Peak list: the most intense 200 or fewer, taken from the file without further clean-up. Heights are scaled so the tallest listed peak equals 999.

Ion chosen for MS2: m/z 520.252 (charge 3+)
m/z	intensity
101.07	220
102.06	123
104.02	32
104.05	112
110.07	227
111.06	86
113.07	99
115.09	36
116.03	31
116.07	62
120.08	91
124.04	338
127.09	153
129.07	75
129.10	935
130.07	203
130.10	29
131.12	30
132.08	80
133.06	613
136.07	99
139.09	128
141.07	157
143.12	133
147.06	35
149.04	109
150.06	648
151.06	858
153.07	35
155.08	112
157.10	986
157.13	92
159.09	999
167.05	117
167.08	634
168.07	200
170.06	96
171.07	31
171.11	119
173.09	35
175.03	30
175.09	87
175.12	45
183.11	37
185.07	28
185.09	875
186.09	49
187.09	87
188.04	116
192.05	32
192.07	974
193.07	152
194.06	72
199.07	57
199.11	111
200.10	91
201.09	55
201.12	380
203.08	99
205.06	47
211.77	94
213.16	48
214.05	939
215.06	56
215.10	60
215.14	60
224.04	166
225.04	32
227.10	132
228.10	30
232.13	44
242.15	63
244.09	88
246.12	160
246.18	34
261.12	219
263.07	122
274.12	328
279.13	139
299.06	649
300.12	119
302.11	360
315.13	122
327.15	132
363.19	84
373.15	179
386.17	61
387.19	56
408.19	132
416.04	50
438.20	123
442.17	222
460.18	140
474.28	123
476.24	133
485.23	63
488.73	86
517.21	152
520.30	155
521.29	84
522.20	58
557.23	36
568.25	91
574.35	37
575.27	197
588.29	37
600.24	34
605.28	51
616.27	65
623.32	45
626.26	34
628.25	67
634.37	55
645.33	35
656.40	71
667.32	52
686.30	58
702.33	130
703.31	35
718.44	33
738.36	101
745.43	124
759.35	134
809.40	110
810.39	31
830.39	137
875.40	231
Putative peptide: MAAQDVLAGPEAEEK - 0.90
Mods: none
Formula: C65H107N17O25S
Theoretical neutral mass: 1557.7345 Da
Bonds covered: 9 of 14
Protein's organism: Bacillus subtilis
Observed mass: 1557.734 Da
Order not shown by the fragments: M1-A2, Q4-D5, A12-K15
Ion assignments: y4 = 476.24, y5 = 605.28, y6 = 702.33, y7 = 759.35, y8 = 830.39, b2 = 203.08, b3 = 274.12, b5 = 517.21, b6 = 616.27, y1-H2O = 129.10, y2-NH3++ = 130.07, b2-H2O = 185.07, a2 = 175.09, a3 = 246.12, imm(Q) = 101.07, imm(E) = 102.06, imm(M) = 104.05, y1-H2O 13C = 130.10

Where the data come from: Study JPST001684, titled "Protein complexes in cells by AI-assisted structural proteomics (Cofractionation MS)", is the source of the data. Sample origin: Bacillus subtilis subsp. subtilis str. 168. Experimental condition: strain: 168. The peptides come from proteins digested with trypsin. The instrument in this experiment was Q Exactive.